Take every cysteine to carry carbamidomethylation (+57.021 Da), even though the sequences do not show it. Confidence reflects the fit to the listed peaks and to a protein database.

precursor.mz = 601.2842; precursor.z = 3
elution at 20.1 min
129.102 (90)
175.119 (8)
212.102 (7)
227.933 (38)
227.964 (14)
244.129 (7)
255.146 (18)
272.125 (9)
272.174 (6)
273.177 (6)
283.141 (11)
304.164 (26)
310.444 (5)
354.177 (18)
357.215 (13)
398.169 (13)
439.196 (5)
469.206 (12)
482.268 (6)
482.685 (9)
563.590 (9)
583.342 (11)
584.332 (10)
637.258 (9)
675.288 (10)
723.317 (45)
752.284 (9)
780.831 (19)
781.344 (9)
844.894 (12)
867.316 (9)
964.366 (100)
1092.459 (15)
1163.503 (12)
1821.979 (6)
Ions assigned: 175.119 (y1+ +R) | 304.164 (y2+ +E) | 637.258 (y4+ +W[Dioxidation]D) | 752.284 (y5+ +D) | 867.316 (y6+ +D) | 964.366 (y7+ +P) | 482.685 (y7++) | 1092.459 (y8+ +K) | 1163.503 (y9+ +A) | 723.317 (y12++ +PNA) | 780.831 (y13++ +D) | 844.894 (y14++ +K) | 563.590 (y14+++) | 357.215 (b3+ +IKD) | 212.102 (PN internal) | 244.129 (KD internal) | 283.141 (PNA internal) | 354.177 (PNAA internal) | 398.169 (DPNA internal)
Sequence: IKDPNAAKPDDW[Dioxidation]DER, probability 90%
Mods: dioxidation on W12
Chemical formula: C76H116N22O29
Mass error: +1.6 ppm
Bond coverage: 11 of 14
Observed mass: 1800.831 Da
Order taken from the database: P4-A6, W12-D13

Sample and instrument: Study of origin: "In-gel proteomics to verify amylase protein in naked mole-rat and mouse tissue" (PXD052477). The study's record names Mus musculus and Heterocephalus glaber. The sample: extract: in-gel tryptic digest. The enzyme used for digestion was trypsin. Instrument: Orbitrap Exploris 480, HCD.